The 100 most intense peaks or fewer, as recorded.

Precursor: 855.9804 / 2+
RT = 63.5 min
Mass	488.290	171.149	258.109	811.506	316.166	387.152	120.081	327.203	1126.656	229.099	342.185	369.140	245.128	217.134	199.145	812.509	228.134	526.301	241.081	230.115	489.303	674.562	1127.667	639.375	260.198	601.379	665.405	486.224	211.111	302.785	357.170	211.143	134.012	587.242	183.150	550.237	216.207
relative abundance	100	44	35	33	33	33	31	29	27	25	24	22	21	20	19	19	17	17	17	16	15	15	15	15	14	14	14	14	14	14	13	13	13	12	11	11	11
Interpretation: VVQEEPFAPILPMLK - 0.99
Modifications: none
Precursor error: +2.1 ppm
Explained intensity: 80%
Precursor neutral mass: 1709.946 Da
Marked peaks: 260.198 [y2]; 488.290 [y4]; 601.379 [y5]; 811.506 [y7]; 1126.656 [y10]; 199.145 [b2]; 327.203 [b3]; 171.149 [a2]; 183.150 [PI-CO internal]; 211.143 [PI internal]; 217.134 [PF-CO internal]; 228.134 [VQ internal]; 229.099 [PM internal]; 230.115 [QE-CO internal]; 245.128 [PF internal]; 258.109 [QE internal]; 316.166 [PFA internal]; 342.185 [LPM internal]; 369.140 [QEE-H2O internal]; 387.152 [QEE internal]; 526.301 [PFAPI internal]; 665.405 [PILPML internal]; 120.081 [imm. F]; 812.509 [y7 isotope]; 1127.667 [y10 isotope]

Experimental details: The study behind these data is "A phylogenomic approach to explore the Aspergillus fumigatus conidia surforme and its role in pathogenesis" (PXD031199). Sample conditions: material: conidial surface peptides (trypsin shaving); medium: potato dextrose agar. The enzyme used for digestion was trypsin. The measurements were made on Q Exactive HF.